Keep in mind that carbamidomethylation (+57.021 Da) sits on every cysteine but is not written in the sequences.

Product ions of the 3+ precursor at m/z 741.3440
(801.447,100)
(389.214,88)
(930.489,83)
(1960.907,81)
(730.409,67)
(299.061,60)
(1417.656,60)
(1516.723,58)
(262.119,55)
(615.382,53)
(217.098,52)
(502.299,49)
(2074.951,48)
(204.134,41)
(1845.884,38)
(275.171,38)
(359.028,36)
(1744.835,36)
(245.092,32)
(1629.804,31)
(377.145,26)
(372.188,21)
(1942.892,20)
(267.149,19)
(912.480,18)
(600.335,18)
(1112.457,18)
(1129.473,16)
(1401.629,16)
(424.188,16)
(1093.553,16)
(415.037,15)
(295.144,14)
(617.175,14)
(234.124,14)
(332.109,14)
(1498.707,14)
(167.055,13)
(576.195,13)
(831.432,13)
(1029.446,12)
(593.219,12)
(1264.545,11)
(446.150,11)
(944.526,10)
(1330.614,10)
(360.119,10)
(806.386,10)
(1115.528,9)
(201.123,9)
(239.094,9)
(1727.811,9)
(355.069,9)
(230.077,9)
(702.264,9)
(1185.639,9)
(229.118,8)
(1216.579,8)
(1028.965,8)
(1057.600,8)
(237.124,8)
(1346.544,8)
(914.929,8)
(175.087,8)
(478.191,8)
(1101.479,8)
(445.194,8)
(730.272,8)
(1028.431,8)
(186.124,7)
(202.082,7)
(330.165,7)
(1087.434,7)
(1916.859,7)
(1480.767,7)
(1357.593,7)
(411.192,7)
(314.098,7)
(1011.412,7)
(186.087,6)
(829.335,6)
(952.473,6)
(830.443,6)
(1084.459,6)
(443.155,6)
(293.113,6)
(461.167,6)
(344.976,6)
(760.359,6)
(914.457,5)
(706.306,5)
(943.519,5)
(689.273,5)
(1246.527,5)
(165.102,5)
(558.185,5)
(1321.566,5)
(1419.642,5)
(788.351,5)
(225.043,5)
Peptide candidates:
1. FNDTDIVSNTYEADLINAGK and a sodium ion in place of a proton (+21.982 Da), position not fixed by the fragments, fairly confident
Protein: PKD domain containing protein (Fjoh_1123, A5FKW5); Position in protein: 897-916; Taxon: Flavobacterium johnsoniae; Measured neutral mass: 2221.010 Da
Peak labels:
- y8, 801.447
- y4, 389.214
- y18, 1960.907
- y7, 730.409
- y13, 1417.656
- y14, 1516.723
- b2, 262.119
- y6, 615.382
- y5, 502.299
- y19, 2074.951
- y2, 204.134
- y17, 1845.884
- y3, 275.171
- y16, 1744.835
- b2-NH3, 245.092
- y15, 1629.804
- b3, 377.145
- y4-NH3, 372.188
- y18-H2O, 1942.892
- a2, 234.124
- internal-DTD, 332.109
- y14-H2O, 1498.707
- b5-NH3, 576.195
- b5, 593.219
- internal-NDTD, 446.150
- y12, 1330.614
- b3-NH3, 360.119
- y10, 1115.528
- internal-DI-CO, 201.123
- y16-NH3, 1727.811
- internal-ND, 230.077
- internal-DI, 229.118
- y11, 1216.579
- y19-H2O++, 1028.965
- y17-NH3++, 914.929
- b4, 478.191
- internal-DTDI, 445.194
- y2-H2O, 186.124
- internal-SN, 202.082
- internal-TDI, 330.165
- internal-DTD-H2O, 314.098
- internal-NA, 186.087
- y9, 952.473
- b4-NH3, 461.167
- b6, 706.306
- b6-NH3, 689.273
- b7-NH3, 788.351

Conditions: Organism: Flavobacterium johnsoniae. The sample: strain: CJ1827 (streptomycin-resistant derivative of ATCC 17061); material: cell lysate; medium: Casitone Yeast Extract (CYE); extract: anti-GFP co-immunoprecipitation after DSSO cross-linking. Peptides were produced with trypsin as the protease. Which instrument? Q Exactive Plus. The software merged each recognised isotope cluster into one peak at charge 1.